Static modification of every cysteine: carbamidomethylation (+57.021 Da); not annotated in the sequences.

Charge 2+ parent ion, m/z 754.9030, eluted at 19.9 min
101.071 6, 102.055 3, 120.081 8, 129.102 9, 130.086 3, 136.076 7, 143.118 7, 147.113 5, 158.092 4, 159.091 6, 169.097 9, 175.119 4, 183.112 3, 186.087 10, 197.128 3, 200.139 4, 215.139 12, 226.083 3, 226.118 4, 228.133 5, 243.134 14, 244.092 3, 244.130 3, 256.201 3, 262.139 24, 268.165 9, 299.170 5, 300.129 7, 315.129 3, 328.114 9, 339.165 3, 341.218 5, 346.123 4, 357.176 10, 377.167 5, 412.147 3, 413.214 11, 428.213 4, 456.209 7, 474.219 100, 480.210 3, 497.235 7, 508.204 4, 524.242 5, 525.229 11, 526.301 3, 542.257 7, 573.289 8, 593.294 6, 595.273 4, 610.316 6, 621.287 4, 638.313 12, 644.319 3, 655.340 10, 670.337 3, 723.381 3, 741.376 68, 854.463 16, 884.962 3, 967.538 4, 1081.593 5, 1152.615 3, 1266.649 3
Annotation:
y1 147.113
y2 262.139
y3 377.167
y4 474.219
y5 573.289
y6 644.319
y7 741.376
y8 854.463
y9 967.538
y10 1081.593
y11 1152.615
b2 243.134
b3 357.176
b4 428.213
b5 542.257
b6 655.340
y1-H2O 129.102
y1-NH3 130.086
y2-H2O 244.130
y4-H2O 456.209
b3-H2O 339.165
b5-H2O 524.242
b5-NH3 525.229
b6-NH3 638.313
a2 215.139
internal-NA-CO 158.092
internal-PA 169.097
internal-NA 186.087
internal-VP 197.128
internal-NL-CO 200.139
internal-EN-H2O 226.083
internal-NL 228.133
internal-EN 244.092
internal-PAV 268.165
internal-ANL 299.170
internal-NAN 300.129
internal-ENA 315.129
internal-PDD 328.114
internal-NLI 341.218
internal-NANL 413.214
internal-PAVPDD 595.273
imm(E) 102.055
Potential peptides: {"IENANLIPAVPDDK": 0.99}
PTMs: none
Molecular formula: C66H109N17O23
Monoisotopic mass: 1507.7882 Da
Mass error: +2.1 ppm
Share of listed intensity explained: 82%
Cleavages seen: 12 of 13
Observed mass: 1507.791 Da
Order not fixed by the main ion series: I1-E2

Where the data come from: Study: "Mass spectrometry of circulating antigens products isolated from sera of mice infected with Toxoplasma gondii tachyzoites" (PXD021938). The study looks for circulating Toxoplasma gondii antigens in the serum of mice with acute infection with the virulent RH strain. Serum taken 60 h after challenge was immunoprecipitated with anti-excretory-secretory antigen serum and the pulled-down proteins were identified by LC-MS/MS. The single run holds this one pull-down. Sample conditions: organism: Mus musculus infected with Toxoplasma gondii; material: serum; treatment: infection with T. gondii RH tachyzoites; time: 60 h post-infection; extract: immunoprecipitation with anti-ESA mouse serum, SDS-PAGE. Proteins were proteolysed with trypsin. For these measurements the instrument was Q Exactive HF.